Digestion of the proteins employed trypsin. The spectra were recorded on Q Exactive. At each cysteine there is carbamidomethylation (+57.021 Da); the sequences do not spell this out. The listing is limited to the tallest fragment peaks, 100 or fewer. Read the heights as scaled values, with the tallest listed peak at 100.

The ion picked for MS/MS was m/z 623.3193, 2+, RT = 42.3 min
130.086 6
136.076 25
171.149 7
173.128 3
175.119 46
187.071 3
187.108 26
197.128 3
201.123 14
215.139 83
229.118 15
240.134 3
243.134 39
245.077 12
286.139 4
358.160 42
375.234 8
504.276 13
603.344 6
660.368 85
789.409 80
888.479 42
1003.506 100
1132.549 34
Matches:
1. IQ(+0.98)N(+0.98)VEGVEVTR, very high, 99%
PTMs: deamidation on Q2 and deamidation on N3
Elemental formula: C52H88N14O21
Calculated mass: 1244.6248 Da
Explained intensity: 90%
Bond coverage: 9 of 10
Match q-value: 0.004
Neutral mass: 1244.624 Da
Residues the ladder does not order: V9-T10
Annotation:
175.119 y1
375.234 y3
504.276 y4
603.344 y5
660.368 y6
789.409 y7
888.479 y8
1003.506 y9
1132.549 y10
243.134 b2
358.160 b3
215.139 a2
173.128 VT-CO internal
187.071 EG internal
201.123 VT internal
229.118 VE internal
245.077 Q(+0.98)N(+0.98) internal
286.139 VEG internal